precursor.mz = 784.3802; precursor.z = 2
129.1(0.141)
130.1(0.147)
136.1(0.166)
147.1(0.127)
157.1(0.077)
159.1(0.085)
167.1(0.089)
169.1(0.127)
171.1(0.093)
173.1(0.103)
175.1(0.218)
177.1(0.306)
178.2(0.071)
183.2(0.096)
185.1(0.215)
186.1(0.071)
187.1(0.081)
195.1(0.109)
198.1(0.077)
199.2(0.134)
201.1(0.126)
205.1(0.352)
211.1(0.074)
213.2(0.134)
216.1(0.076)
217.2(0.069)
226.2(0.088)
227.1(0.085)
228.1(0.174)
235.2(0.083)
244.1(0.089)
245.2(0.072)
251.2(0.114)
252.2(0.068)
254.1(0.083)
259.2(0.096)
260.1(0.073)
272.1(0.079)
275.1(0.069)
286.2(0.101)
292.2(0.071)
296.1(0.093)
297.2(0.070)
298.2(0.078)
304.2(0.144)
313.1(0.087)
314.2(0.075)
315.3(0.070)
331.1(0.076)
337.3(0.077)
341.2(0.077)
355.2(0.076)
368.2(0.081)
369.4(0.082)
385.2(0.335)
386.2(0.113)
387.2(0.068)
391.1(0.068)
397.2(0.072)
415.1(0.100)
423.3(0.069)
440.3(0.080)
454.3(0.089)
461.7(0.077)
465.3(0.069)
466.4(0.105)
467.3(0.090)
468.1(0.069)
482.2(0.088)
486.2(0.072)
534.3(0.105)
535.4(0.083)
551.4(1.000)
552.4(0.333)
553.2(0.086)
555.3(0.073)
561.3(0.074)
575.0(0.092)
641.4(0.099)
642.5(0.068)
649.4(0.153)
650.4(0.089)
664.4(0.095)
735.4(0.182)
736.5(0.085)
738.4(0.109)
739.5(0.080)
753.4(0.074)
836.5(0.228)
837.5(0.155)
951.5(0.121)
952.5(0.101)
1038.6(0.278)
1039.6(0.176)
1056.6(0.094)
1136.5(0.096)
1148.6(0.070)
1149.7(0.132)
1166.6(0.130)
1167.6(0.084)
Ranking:
1) GFVQSDTALPS[Phospho]PIR (98%)
Modified residues: phosphorylation on S11
Calculated mass: 1566.7443 Da
Explained intensity: 37%
Bond coverage: 6 of 13
Source protein: Palmitoyltransferase ZDHHC18 (Zdhhc18, Q5Y5T2)
Measured neutral mass: 1566.746 Da
Fragment assignments: 157.1 = y1-H2O; 175.1 = y1; 177.1 = a2; 187.1 = b2-H2O; 205.1 = b2; 286.2 = b3-H2O; 304.2 = b3; 385.2 = y3; 386.2 = y3 M+1; 415.1 = b4-NH3; 454.3 = y4-H3PO4; 551.4 = y5-H3PO4; 649.4 = y5; 664.4 = y6-H3PO4; 836.5 = y8-H3PO4; 837.5 = y8-H3PO4 M+1; 951.5 = y9-H3PO4; 1038.6 = y10-H3PO4; 1039.6 = y10-H3PO4 M+1; 1136.5 = y10; 1166.6 = y11-H3PO4; 1167.6 = y11-H3PO4 M+1

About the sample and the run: The specimen is from Mus musculus. MS/MS acquired on Orbitrap Fusion Lumos. MS2 resolution: low (0.5 m/z tolerance).